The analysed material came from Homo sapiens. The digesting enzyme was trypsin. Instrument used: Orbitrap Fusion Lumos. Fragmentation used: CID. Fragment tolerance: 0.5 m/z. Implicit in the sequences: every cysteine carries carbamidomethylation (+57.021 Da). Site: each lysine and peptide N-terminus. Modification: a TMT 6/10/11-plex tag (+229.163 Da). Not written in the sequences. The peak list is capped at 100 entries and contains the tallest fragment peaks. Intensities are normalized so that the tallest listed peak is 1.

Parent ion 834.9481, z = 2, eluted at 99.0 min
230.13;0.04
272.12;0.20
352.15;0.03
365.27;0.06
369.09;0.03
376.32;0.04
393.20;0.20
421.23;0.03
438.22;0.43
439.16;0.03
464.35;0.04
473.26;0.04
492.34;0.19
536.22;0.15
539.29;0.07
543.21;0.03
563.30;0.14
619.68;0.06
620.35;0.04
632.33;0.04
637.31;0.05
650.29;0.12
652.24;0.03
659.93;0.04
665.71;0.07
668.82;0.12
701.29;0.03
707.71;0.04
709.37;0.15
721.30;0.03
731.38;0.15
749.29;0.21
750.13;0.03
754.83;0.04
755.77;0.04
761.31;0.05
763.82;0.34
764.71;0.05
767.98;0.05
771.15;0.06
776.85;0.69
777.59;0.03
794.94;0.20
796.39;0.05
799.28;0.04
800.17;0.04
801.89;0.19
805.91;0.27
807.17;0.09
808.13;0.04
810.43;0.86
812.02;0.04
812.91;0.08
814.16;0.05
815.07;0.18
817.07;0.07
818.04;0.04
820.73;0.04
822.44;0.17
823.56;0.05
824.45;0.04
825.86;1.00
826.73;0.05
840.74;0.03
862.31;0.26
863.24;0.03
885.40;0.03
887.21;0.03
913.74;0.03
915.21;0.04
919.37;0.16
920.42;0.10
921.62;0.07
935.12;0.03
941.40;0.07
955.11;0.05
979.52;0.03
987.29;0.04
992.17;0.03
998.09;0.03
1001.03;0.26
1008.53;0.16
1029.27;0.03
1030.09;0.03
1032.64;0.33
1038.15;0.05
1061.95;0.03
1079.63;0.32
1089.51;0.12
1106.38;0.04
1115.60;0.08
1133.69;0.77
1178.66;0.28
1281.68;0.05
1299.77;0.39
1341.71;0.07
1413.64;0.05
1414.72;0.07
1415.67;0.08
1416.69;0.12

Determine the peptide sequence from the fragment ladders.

Precursor m/z = 834.9481, charge = 2+, neutral mass = 1667.882 Da.

Here is the y series, read from the C-terminus and starting from water plus a proton (19.018):
y2 272.12: +253.10 = perhaps P + R (order unknown)
y4 536.22: +264.10 = perhaps T + Y (order unknown)
y5 637.31: +101.09 = T
y7 807.17: +169.86 = perhaps A + V, or G + L/I (order unknown)
y ion 1106.38: +299.21 = perhaps L/I + W (order unknown)
Subtracting the last y ion from MH+: 562.51 = perhaps F + W, or M(+15.99) + W, after taking off the terminal +229.16 (order unknown)

Beginning at a proton (1.007), read the b ions from the N-terminus:
b1 393.20: +392.19 = Y with the terminal +229.16
b2 492.34: +99.14 = V
b3 563.30: +70.96 = A
b4 650.29: +86.99 = S
b5 749.29: +99.00 = V
b6 862.31: +113.02 = L/I
b7 919.37: +57.06 = G
b8 1032.64: +113.27 = L/I
b9 1133.69: +101.05 = T

These steps get as far as YVASVLGLT<gap 264.10><gap 253.10>, leaving the gaps open. L is written for L/I.

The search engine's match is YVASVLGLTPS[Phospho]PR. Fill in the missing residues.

264.10: PS[Phospho], 264.051 by calculation
253.10: PR, 253.154 by calculation
The peptide's calculated mass is 1667.885 Da.

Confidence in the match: very strong
Interpreted peaks:
* 272.12 = y2
* 536.22 = y4
* 637.31 = y5
* 807.17 = y7
* 1106.38 = y10
* 393.20 = b1
* 492.34 = b2
* 563.30 = b3
* 650.29 = b4
* 749.29 = b5
* 862.31 = b6
* 919.37 = b7
* 1032.64 = b8
* 1133.69 = b9
* 438.22 = y4-98
* 539.29 = y5-98
* 652.24 = y6-98
* 709.37 = y7-98
* 822.44 = y8-98
* 1008.53 = y10-98
* 1089.51 = y10-17
* 1079.63 = y11-98
* 1178.66 = y12-98
* 632.33 = b4-18
* 731.38 = b5-18
* 1115.60 = b9-18
* 1299.77 = b11-98
* 365.27 = a1
* 464.35 = a2
* 825.86 = parent-18^2
* 750.13 = b5 iso1
* 808.13 = y7 iso1
* 823.56 = y8-98 iso1
* 863.24 = b6 iso1